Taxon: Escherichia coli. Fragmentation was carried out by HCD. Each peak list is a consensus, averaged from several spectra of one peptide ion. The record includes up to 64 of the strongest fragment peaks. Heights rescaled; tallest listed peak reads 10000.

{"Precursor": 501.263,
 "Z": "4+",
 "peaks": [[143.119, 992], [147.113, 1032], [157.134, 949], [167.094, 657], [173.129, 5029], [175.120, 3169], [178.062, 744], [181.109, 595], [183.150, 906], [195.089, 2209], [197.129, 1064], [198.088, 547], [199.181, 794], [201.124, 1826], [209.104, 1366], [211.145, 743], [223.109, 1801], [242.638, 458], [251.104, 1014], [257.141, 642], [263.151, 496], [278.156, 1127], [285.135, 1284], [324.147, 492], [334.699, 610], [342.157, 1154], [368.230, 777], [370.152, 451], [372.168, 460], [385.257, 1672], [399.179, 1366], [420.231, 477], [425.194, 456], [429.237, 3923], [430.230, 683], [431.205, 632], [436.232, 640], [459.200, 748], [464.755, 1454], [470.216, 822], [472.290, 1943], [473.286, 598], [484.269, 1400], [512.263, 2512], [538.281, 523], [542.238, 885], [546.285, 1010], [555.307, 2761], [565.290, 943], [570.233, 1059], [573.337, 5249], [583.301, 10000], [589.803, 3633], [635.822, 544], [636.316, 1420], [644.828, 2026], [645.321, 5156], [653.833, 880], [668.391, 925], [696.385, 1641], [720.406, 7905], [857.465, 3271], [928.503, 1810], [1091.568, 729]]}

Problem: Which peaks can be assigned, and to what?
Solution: 175.120 is y1 +R | 385.257 is y3 +PI | 472.290 is y4 +S | 573.337 is y5 +T | 720.406 is y6 +F | 857.465 is y7 +H | 429.237 is y7 2+ | 928.503 is y8 +A | 464.755 is y8 2+ | 1091.568 is y9 +Y | 546.285 is y9 2+ | 589.803 is y10 2+ +S | 653.833 is y11 2+ +Q | 195.089 is b2 +GH | 342.157 is b3 +F | 399.179 is b4 +G | 512.263 is b5 +L | 583.301 is b6 +A | 696.385 is b7 +L | 368.230 is y3-NH3 | 420.231 is y7-H2O 2+ | 644.828 is y11-H2O 2+ | 645.321 is y11-NH3 2+ | 324.147 is b3-H2O | 565.290 is b6-H2O | 167.094 is a2 | 484.269 is a5 | 555.307 is a6 | 668.391 is a7 | 181.109 is int AH-CO | 183.150 is int PI-CO | 209.104 is int AH | 211.145 is int PI | 223.109 is int SY-CO | 251.104 is int SY | 257.141 is int HF-CO | 285.135 is int HF | 372.168 is int YAH | 459.200 is int SYAH | 473.286 is y4 13C

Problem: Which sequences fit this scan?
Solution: GHFGLALQSYAHFTSPIR, probability 99%